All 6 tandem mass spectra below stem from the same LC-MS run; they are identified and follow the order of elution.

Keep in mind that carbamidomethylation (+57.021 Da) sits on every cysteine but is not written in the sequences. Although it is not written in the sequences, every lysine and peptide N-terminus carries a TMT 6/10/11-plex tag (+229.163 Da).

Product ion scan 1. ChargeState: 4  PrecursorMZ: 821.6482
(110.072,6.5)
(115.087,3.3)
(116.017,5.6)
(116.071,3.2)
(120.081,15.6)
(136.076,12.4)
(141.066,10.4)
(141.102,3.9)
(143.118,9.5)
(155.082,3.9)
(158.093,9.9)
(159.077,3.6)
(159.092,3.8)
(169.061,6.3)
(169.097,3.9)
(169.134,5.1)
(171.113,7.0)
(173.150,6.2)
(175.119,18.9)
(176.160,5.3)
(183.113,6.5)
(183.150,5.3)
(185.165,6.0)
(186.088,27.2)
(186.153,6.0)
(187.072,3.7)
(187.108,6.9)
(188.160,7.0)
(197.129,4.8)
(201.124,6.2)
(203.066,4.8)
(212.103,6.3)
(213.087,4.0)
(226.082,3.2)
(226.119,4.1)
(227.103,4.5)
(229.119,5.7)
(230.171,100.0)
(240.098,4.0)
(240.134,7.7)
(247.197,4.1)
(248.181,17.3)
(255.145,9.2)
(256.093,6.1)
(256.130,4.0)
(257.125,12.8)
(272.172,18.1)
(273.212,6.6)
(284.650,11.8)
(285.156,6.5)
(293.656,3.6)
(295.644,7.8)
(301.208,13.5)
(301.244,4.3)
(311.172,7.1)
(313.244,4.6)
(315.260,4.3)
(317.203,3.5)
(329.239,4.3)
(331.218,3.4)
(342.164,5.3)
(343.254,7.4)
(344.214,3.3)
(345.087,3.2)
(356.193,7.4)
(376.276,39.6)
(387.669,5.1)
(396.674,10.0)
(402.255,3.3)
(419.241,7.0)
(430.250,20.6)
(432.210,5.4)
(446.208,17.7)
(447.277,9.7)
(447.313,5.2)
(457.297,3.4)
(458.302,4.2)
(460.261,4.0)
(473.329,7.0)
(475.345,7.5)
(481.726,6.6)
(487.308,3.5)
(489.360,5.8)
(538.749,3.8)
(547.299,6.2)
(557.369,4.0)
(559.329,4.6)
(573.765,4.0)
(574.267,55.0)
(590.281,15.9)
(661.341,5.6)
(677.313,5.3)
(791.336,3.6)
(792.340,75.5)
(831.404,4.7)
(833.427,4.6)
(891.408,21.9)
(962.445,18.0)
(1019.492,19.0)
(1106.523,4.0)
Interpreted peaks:
ion	m/z
imm F	120.08
y1-NH3	158.09
y1	175.12
intact tag	230.17
y2-NH3	255.15
int(ANA)	257.13
y2	272.17
a1	273.21
int(VAN)	285.16
b1	301.21
int(VANA)	356.19
a2	402.26
y3	419.24
b2	430.25
y5	547.30
b3	590.28
y6	661.34
b4	677.31
b5	792.34
y8	833.43
b6	891.41
b7	962.45
y10	1019.49
y11	1106.52
Putative IDs:
  AECSDVANAVLDGTDAVM(ox)LSGETANGAFPR (very likely, 90%)
Mods: oxidation on M18
Monoisotopic mass: 3282.5336 Da
Mass error: +9.2 ppm
Cleavages seen: 15 of 29
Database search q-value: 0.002
Observed mass: 3282.564 Da
Order not fixed by the main ion series: N8-L19, G21-E22, T23-A24, G26-A27

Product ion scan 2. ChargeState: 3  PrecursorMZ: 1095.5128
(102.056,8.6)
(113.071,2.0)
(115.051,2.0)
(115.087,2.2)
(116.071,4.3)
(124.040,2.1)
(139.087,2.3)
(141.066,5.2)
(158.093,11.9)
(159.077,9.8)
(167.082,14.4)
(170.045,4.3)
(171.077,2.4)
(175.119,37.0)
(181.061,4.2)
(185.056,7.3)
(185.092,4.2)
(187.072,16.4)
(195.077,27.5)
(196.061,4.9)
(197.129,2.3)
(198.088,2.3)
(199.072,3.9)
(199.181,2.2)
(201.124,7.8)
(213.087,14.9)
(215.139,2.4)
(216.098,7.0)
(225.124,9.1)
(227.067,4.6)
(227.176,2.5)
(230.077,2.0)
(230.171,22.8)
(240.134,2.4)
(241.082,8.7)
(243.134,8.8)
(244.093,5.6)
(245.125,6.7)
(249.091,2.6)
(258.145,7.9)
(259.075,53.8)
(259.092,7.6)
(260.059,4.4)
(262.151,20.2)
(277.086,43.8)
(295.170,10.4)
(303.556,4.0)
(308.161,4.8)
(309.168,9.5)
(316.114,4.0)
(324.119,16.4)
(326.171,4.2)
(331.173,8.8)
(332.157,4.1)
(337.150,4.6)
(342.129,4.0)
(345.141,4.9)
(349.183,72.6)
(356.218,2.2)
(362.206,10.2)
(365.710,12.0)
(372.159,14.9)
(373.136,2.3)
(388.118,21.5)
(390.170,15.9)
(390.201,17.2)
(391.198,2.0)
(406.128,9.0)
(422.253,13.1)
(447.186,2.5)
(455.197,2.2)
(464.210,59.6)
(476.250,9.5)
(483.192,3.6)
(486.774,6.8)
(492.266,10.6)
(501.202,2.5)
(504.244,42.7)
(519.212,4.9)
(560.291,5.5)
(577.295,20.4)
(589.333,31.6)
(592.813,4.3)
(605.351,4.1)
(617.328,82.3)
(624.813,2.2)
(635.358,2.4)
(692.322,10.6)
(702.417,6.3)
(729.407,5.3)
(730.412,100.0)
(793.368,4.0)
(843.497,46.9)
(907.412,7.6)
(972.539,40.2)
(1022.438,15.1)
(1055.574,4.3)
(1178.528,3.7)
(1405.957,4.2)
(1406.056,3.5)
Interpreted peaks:
ion	m/z
imm E	102.06
int(GG)	115.05
int(TG-H2O)	141.07
y1-NH3	158.09
int(TG)	159.08
y1	175.12
int(GE)	187.07
int(NT-H2O)	198.09
int(IL-CO)	199.18
int(VT)	201.12
int(LE-CO)	215.14
int(NT)	216.10
int(LE-H2O)	225.12
int(IL)	227.18
int(DN)	230.08
intact tag	230.17
int(GVT-H2O)	240.13
int(EE-H2O)	241.08
int(LE)	243.13
int(GGE)	244.09
y2-NH3	245.13
int(EM(ox)-CO)	249.09
int(GVT)	258.15
int(EM(ox)-H2O)	259.08
int(EE)	259.09
y2	262.15
int(EM(ox))	277.09
int(GEE)	316.11
y3-H2O	331.17
y3-NH3	332.16
int(TGGE)	345.14
y3	349.18
int(LLE)	356.22
a1	362.21
int(LEM(ox)-H2O)	372.16
int(GGEE)	373.14
int(EM(ox)E-H2O)	388.12
int(LEM(ox))	390.17
b1	390.20
int(EM(ox)E)	406.13
y4-NH3	447.19
y4	464.21
a2	476.25
b2	504.24
int(LEM(ox)E)	519.21
y5	577.30
a3	589.33
b3	617.33
y6	692.32
a4	702.42
b4	730.41
y7	793.37
b5	843.50
y8	907.41
b6	972.54
y9	1022.44
b7-CH4SO	1055.57
y11	1178.53
Putative IDs:
  CNILLEM(ox)ELGVTGGEEDGVDNTDIDSSR as its M+1 isotope (near certain, 99%)
Mods: oxidation on M7
Monoisotopic mass: 3282.5071 Da
Cleavages seen: 16 of 27
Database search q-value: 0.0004
Observed mass: 3283.517 Da (M+1 peak)
Order not fixed by the main ion series: M7-D17, G18-V19

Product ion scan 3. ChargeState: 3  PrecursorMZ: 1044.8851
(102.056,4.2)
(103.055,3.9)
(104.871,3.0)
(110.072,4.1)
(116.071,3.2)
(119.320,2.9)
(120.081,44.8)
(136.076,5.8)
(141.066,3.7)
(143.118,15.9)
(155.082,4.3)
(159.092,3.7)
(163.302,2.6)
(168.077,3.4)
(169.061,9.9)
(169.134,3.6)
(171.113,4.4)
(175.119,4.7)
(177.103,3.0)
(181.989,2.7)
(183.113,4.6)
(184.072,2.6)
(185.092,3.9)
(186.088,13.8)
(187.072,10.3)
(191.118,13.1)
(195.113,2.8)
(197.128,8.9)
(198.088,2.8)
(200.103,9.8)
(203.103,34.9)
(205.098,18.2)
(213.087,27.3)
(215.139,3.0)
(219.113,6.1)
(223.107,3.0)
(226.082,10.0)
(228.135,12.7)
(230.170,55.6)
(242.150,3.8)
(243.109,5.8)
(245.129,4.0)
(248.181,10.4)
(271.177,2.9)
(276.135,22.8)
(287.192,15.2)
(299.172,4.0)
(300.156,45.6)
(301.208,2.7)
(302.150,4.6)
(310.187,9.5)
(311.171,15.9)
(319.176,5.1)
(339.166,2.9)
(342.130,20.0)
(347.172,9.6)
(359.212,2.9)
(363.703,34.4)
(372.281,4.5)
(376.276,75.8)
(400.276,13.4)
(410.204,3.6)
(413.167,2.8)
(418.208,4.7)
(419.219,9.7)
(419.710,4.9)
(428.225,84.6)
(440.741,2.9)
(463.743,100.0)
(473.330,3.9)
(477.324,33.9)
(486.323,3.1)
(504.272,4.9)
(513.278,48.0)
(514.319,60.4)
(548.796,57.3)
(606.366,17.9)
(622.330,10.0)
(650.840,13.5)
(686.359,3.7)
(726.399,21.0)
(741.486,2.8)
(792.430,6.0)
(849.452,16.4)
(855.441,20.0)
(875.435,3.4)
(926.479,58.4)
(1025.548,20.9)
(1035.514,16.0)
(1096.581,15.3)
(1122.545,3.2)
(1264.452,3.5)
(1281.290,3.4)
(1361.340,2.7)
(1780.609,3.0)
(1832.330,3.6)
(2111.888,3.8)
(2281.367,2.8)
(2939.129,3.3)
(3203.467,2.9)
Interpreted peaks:
ion	m/z
imm E	102.06
imm F	120.08
int(GAA)	200.10
int(GGI)	228.14
intact tag	230.17
int(AVA)	242.15
int(QGG)	243.11
int(AFG)	276.14
b1	287.19
int(AVQ)	299.17
int(EAV)	300.16
int(PDE)	342.13
int(AFGA)	347.17
a2	372.28
y1	376.28
b2	400.28
int(PDEA)	413.17
y2	477.32
a3	486.32
b3	514.32
y3	606.37
b5	726.40
y5	792.43
y6	849.45
b6	855.44
b7	926.48
b8	1025.55
y8	1035.51
b9	1096.58
y9	1122.55
Putative IDs:
  GINPDEAVAFGAAVQGGILSGEGGEETK as its M+1 isotope (near certain, 99%)
Mods: only the fixed ones
Monoisotopic mass: 3130.6188 Da
Cleavages seen: 15 of 27
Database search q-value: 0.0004
Observed mass: 3131.633 Da (M+1 peak)
Order not fixed by the main ion series: P4-D5, F10-L19, G21-E22, G24-E25

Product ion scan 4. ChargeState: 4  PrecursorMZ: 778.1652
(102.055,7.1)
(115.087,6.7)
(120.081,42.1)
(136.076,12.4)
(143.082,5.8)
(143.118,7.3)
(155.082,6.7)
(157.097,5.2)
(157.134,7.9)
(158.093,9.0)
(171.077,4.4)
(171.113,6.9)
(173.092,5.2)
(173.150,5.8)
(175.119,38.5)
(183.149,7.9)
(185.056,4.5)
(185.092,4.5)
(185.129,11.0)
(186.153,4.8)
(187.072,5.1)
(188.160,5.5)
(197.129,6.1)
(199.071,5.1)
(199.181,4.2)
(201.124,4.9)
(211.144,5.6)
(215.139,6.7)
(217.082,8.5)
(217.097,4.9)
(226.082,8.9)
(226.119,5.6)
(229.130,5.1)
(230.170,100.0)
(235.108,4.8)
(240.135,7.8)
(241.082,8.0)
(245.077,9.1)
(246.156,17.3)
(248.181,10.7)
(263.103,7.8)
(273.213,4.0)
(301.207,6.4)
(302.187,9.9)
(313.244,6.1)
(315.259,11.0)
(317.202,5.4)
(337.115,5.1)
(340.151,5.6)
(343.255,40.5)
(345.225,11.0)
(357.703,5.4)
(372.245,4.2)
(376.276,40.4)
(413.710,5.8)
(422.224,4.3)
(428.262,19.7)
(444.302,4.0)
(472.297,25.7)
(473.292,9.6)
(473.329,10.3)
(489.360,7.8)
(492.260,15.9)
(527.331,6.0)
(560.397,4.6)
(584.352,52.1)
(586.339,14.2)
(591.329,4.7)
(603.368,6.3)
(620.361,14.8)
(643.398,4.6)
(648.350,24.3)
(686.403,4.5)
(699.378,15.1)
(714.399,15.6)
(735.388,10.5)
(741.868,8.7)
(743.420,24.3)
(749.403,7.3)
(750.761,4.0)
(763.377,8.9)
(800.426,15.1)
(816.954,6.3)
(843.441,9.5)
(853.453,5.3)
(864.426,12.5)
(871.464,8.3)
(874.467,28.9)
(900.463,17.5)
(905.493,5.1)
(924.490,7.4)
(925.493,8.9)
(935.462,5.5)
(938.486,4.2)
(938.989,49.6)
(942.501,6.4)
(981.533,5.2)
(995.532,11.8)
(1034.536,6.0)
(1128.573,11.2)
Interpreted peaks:
ion	m/z
imm E	102.06
int(AA-CO)	115.09
imm F	120.08
int(AA)	143.08
int(GL-CO)	143.12
int(AT-H2O)	155.08
int(GV)	157.10
int(LA-CO)	157.13
y1-NH3	158.09
int(GL)	171.11
int(AT)	173.09
y1	175.12
int(LA)	185.13
int(EG)	187.07
int(TD-H2O)	199.07
int(TD)	217.08
y2-NH3	229.13
intact tag	230.17
int(FD-CO)	235.11
int(DE)	245.08
y2	246.16
int(FD)	263.10
a1	315.26
b1	343.26
y3	345.23
y4-CH4SO	428.26
a2	444.30
b2	472.30
int(DK)	473.29
y4	492.26
y5-CH4SO	527.33
y6-CH4SO	584.35
b3	586.34
y5	591.33
int(DKF)	620.36
int(GLDK)	643.40
y6	648.35
a4	686.40
y7-CH4SO	699.38
b4	714.40
int(DKFD)	735.39
b9(2+)	743.42
int(KFDE)	749.40
y7	763.38
y8-CH4SO	800.43
b10(2+)	816.95
b5	843.44
y8	864.43
y9-CH4SO	871.46
b11(2+)	874.47
b6	900.46
y9	935.46
b12(2+)	938.99
y10-CH4SO	942.50
b13(2+)	995.53
b8	1128.57
Putative IDs:
  IENQEGLDKFDEILAATDGVM(ox)VAR as its M+1 isotope (near certain, 99%)
Mods: oxidation on M21
Monoisotopic mass: 3107.6215 Da
Cleavages seen: 21 of 23
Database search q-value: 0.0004
Observed mass: 3108.632 Da (M+1 peak)
Order not fixed by the main ion series: L7-D8, L14-A15

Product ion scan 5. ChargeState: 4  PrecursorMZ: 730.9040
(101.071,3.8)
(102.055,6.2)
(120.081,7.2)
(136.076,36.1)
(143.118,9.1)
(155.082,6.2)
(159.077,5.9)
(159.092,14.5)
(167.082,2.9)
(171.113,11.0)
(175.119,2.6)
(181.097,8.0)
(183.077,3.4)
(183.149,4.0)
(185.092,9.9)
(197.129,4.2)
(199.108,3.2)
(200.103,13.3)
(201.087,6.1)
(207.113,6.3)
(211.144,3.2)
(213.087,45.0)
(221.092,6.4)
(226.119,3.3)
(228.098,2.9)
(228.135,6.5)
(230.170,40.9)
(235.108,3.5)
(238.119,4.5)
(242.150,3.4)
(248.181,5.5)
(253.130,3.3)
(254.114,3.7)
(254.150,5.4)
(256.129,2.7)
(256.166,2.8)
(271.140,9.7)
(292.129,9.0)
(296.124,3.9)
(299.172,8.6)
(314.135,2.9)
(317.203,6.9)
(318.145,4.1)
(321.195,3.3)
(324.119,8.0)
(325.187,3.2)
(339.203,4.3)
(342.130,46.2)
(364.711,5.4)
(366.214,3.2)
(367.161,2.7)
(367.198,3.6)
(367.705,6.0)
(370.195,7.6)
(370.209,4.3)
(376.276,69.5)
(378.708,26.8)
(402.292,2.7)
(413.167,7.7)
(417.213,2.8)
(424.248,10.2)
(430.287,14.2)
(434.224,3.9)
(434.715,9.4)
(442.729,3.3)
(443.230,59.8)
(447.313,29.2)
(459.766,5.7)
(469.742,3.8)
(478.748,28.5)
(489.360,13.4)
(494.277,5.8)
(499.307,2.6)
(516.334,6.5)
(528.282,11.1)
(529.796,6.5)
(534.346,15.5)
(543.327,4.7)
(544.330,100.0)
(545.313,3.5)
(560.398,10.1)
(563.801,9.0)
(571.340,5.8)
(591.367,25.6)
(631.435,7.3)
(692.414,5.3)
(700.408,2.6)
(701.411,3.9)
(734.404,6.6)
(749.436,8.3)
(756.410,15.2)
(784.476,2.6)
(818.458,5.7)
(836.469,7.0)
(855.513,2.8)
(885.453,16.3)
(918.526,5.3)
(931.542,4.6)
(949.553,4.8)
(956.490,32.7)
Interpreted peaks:
ion	m/z
imm Q	101.07
imm E	102.06
imm Y	136.08
int(GAA)	200.10
intact tag	230.17
int(AVA)	242.15
int(AAI)	256.17
int(QAA)	271.14
int(AYG)	292.13
int(AVQ)	299.17
b1	317.20
int(PDE-H2O)	324.12
int(INP)	325.19
int(PDE)	342.13
y6-H2O(2+)	366.21
int(AAVQ)	370.21
y1	376.28
a2	402.29
int(PDEA)	413.17
b2	430.29
y2	447.31
a3	516.33
y3	534.35
b3	544.33
y4	591.37
y5	692.41
y6	749.44
b5	756.41
y7-H2O	818.46
y7	836.47
b6	885.45
y8-H2O	931.54
y8	949.55
b7	956.49
Putative IDs:
  SINPDEAVAYGAAVQAAILSGTGSAK as its M+1 isotope (near certain, 99%)
Mods: only the fixed ones
Monoisotopic mass: 2918.5755 Da
Cleavages seen: 14 of 25
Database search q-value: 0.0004
Observed mass: 2919.587 Da (M+1 peak)
Order not fixed by the main ion series: P4-D5, V8-I18

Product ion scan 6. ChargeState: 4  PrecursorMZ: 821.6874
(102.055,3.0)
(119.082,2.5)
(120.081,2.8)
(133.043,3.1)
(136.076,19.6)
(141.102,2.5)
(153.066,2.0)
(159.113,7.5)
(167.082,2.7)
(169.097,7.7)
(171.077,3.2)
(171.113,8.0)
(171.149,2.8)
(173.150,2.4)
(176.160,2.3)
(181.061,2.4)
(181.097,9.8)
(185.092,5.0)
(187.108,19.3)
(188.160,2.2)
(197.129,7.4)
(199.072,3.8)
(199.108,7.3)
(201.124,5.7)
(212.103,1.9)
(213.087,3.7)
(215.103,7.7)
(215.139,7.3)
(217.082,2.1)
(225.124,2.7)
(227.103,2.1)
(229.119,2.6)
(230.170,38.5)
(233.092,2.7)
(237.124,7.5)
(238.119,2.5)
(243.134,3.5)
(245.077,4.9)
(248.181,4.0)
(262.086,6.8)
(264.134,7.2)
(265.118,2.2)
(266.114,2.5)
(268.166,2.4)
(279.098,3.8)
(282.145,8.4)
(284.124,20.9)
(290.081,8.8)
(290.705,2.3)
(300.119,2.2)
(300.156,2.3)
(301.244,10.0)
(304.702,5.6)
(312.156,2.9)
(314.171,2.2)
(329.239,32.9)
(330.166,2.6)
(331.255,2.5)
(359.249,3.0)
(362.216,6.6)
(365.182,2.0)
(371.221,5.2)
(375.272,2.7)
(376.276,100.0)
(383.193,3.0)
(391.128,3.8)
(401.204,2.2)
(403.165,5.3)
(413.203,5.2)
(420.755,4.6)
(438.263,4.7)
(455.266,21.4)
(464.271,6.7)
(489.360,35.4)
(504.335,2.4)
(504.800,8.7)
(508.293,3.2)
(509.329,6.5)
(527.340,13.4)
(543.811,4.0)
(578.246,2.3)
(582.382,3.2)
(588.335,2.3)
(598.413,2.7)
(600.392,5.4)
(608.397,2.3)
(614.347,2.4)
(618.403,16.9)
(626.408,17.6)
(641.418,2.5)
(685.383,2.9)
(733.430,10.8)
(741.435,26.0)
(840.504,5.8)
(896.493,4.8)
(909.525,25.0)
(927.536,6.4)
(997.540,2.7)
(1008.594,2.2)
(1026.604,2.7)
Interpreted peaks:
ion	m/z
imm E	102.06
imm C(cam)	133.04
imm Y	136.08
int(VS-CO)	159.11
int(VS-H2O)	169.10
int(PT-CO)	171.11
int(PT-H2O)	181.10
int(VS)	187.11
int(LT-H2O)	197.13
int(PT)	199.11
int(TV)	201.12
int(VD)	215.10
int(LT)	215.14
int(DE-CO)	217.08
int(EL-H2O)	225.12
int(DL)	229.12
intact tag	230.17
int(TY-CO)	237.12
int(EL)	243.13
int(DE)	245.08
int(TC)	262.09
int(TY)	265.12
int(YD)	279.10
int(TPT-H2O)	282.15
int(CE)	290.08
int(TPT)	300.16
a1	301.24
int(DLT-H2O)	312.16
int(VDV)	314.17
b1	329.24
int(DLT)	330.17
y1-NH3	359.25
y1	376.28
int(TCE)	391.13
int(VDVS)	401.20
int(CEL)	403.17
int(PTVD)	413.20
y2	489.36
b3-H2O	509.33
b3	527.34
int(PTTYD)	578.25
a4	598.41
y3-H2O	600.39
b4-H2O	608.40
y3	618.40
b4	626.41
y4	733.43
b5	741.44
b6	840.50
y5	896.49
b7-H2O	909.53
b7	927.54
y6	997.54
b8-H2O	1008.59
b8	1026.60
Putative IDs:
  VPTVDVSVVDLTCELETPTTYDEIK as its M+2 isotope (near certain, 99%)
Mods: only the fixed ones
Monoisotopic mass: 3280.7042 Da
Cleavages seen: 13 of 24
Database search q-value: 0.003
Observed mass: 3282.720 Da (M+2 peak)
Order not fixed by the main ion series: P2-T3, V9-T19

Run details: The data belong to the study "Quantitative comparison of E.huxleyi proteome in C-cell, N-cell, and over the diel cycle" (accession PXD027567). Sample organism: Emiliania huxleyi. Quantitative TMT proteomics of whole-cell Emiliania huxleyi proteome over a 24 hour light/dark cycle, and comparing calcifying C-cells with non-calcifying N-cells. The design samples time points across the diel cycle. Protease for the digest: trypsin. Acquired on Q Exactive HF with HCD.